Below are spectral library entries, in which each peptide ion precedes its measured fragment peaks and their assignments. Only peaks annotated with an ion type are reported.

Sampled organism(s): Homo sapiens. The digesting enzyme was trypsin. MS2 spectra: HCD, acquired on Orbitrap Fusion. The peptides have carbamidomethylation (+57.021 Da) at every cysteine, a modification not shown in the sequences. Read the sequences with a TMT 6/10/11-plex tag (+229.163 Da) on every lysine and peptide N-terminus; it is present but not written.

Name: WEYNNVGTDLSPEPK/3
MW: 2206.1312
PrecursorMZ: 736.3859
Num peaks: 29
136.076 4 immonium Y
199.108 9 int PE-CO
201.123 4 int LS
227.103 12 int PE
230.170 10 cleaved tag
237.168 4 y2++
316.150 3 int DLS
350.215 6 y4++
376.275 11 y1
416.249 4 b1
473.328 100 y2
545.292 14 b2
584.361 5 y3-H2O
602.371 7 y3
699.424 67 y4
708.355 10 b3
786.456 22 y5
822.399 19 b4
899.540 3 y6
919.417 4 b5-NH3
936.442 45 b5
1007.515 4 a6
1035.510 18 b6
1092.531 7 b7
1172.634 4 y9
1193.575 3 b8
1291.580 3 b9-NH3
1308.606 17 b9
1508.726 3 b11
P(correct): 0.99

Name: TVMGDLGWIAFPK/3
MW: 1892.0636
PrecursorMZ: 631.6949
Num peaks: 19
120.081 10 immonium F
159.092 59 immonium W
216.113 3 int GW-CO
230.170 8 cleaved tag
237.168 10 y2++
244.108 6 int GW
376.275 22 y1
473.328 100 y2
561.328 4 b3
620.397 23 y3
691.434 27 y4
733.376 28 b5
804.523 5 y5
846.461 16 b6
903.481 80 b7
1061.562 9 a8
1089.560 31 b8
1202.640 3 b9
1273.673 3 b10
P(correct): 0.99

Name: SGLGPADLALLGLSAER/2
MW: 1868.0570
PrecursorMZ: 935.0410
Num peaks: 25
175.119 42 y1
230.170 53 cleaved tag
317.202 28 b1
341.145 12 int GPAD
374.223 29 b2
459.313 34 a3
487.308 45 b3
544.329 39 b4
632.337 17 y6
745.422 11 y7
827.446 85 b7
858.502 12 y8
926.032 43 parent-H2O++
929.544 19 y9
940.529 19 b8
1011.567 36 b9
1042.625 100 y10
1124.651 32 b10
1157.650 11 y11
1237.733 17 b11
1325.744 38 y13
1382.764 62 y14
1495.852 13 y15
1552.871 26 y16
1694.941 17 b16
P(correct): 0.99

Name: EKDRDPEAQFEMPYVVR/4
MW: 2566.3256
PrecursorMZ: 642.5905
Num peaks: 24
104.053 10 immonium M
120.081 18 immonium F
175.119 17 y1
230.170 11 cleaved tag
317.190 16 y5++
368.214 16 b5+++
509.944 34 b9+++
536.320 16 y4
551.817 14 b5++
558.967 15 b10+++
601.981 48 b11+++
633.373 100 y5
638.333 13 parent-NH3++++
638.582 14 parent-NH3++++ iso1
645.661 9 b12+++
645.995 12 b12+++ iso1
664.864 8 b7++
700.384 9 b8++
764.413 67 y6
837.949 12 b10++
893.456 18 y7
902.469 48 b11++
967.990 11 b12++
1040.525 10 y8
P(correct): 0.99

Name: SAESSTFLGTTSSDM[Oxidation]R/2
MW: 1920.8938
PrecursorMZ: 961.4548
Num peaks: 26
175.119 3 y1
230.170 5 cleaved tag
258.156 15 y2-CH4SO
317.202 3 b1
322.154 7 y2
388.239 2 b2
517.282 6 b3
604.314 2 b4
691.346 3 b5
774.384 1 b6-H2O
792.395 4 b6
806.364 3 y8-CH4SO
911.463 2 a7
919.449 2 y9-CH4SO
929.455 100 parent-CH4SO++
939.461 7 b7
952.449 3 parent-H2O++
1052.546 6 b8
1109.567 3 b9
1167.562 1 y11-CH4SO
1210.615 2 b10
1254.600 2 y12-CH4SO
1341.629 4 y13-CH4SO
1470.670 1 y14-CH4SO
1541.713 2 y15-CH4SO
1600.753 8 b14
P(correct): 0.99